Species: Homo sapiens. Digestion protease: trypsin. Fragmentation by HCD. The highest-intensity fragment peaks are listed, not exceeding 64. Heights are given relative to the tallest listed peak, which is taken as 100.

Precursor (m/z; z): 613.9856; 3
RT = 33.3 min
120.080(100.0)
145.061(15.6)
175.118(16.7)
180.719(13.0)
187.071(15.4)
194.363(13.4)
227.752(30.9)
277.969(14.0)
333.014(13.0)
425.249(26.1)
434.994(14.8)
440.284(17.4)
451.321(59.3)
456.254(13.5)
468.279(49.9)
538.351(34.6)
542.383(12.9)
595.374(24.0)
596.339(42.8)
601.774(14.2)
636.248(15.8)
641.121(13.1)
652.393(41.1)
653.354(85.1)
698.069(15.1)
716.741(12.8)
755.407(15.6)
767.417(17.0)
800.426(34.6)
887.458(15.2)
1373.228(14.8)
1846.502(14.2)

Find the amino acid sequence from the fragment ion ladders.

In neutral form, the 3+ precursor at m/z 613.9856 has a mass of 1838.935 Da.

y-ion series, C-terminus onward, starting at 19.018 (water plus a proton):
y1 451.321: +432.303 = K(+304.21)
y2 538.351: +87.030 = S
y3 595.374: +57.023 = G
y4 652.393: +57.019 = G
y5 767.417: +115.024 = D
Last y -> MH+ (whole peptide): 1072.53 = residues not identified by this step

b ladder as read from the N-terminus, with a proton (1.007) as the base:
b1 468.279: +467.272 = Y with the terminal +304.21
b2 596.339: +128.060 = Q
b3 653.354: +57.015 = G
b4 800.426: +147.072 = F
b5 887.458: +87.032 = S

Between the cleavages of b 887.458 and y 767.417, by the precursor mass: 186.07 = tentatively W, or A + D, or E + G, order unknown

Result: (tmtpro)-YQGFS(186.07 Da)DGGSK(tmtpro), incomplete where a mass is shown.

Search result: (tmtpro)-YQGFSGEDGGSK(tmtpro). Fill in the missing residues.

- GE: calculated 186.064, observed 186.07
Calculated mass 1838.930 Da; observed 1838.935 Da.

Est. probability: 0.99
Fragment annotation:
- Imm-F, 120.080
- int. SG, 145.061
- int. GE, 187.071
- a1, 440.284
- y1, 451.321
- b1, 468.279
- y2, 538.351
- y3, 595.374
- b2, 596.339
- y4, 652.393
- b3, 653.354
- y5, 767.417
- b4, 800.426
- b5, 887.458